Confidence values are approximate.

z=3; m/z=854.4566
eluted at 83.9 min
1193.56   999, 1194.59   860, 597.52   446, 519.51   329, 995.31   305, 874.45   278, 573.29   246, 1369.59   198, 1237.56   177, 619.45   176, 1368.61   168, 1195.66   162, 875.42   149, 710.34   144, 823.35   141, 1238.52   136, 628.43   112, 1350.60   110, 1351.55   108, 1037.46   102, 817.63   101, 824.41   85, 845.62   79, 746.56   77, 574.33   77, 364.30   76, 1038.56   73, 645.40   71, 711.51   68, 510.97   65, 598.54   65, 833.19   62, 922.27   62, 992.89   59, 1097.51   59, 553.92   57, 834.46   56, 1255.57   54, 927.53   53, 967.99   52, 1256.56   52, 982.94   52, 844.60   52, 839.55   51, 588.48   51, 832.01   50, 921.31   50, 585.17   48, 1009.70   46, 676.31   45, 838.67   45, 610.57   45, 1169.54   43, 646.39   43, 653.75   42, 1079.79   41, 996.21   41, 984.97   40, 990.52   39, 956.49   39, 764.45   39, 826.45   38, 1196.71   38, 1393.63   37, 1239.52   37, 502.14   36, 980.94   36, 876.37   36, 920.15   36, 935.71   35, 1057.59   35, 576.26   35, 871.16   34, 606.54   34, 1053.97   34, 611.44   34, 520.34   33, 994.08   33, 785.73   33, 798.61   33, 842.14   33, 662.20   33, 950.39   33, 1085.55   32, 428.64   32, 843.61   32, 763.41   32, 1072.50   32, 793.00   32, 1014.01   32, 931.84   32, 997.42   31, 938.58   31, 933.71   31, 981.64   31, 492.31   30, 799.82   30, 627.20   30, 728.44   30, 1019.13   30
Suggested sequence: (tmt)-QSSLTQYMSIPSSVIHPAMVR
Probability correct: 0.99
Modifications: a TMT 6/10/11-plex tag on the N-terminus
Calculated mass: 2560.3345 Da
Cleavages seen: 8 of 20
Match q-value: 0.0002
Protein: Translation initiation factor eIF2B subunit delta (Eif2b4, Q61749)
Residues: 190-210
Fragment ions: 519.51 = b7(2+) | 573.29 = y5 | 574.33 = y5 iso1 | 597.52 = y11(2+) | 628.43 = b9(2+) or b4-NH3 | 710.34 = y6 | 711.51 = y6 iso1 | 823.35 = y7 | 824.41 = y7 iso1 | 874.45 = b6 | 875.42 = b6 iso1 | 995.31 = b16(2+) | 1037.46 = b7 | 1038.56 = b7 iso1 | 1193.56 = y11 | 1194.59 = y11 iso1 | 1237.56 = b9-H2O | 1255.57 = b9 | 1256.56 = b9 iso1 | 1350.60 = b10-H2O | 1351.55 = b10-H2O iso1 | 1368.61 = b10 | 1393.63 = y13

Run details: Sample organism: Mus musculus. The proteins were cleaved with trypsin. Instrument used: LTQ Orbitrap Velos. Fragmentation used: CID. Expect fragment mass errors of up to 0.5 m/z.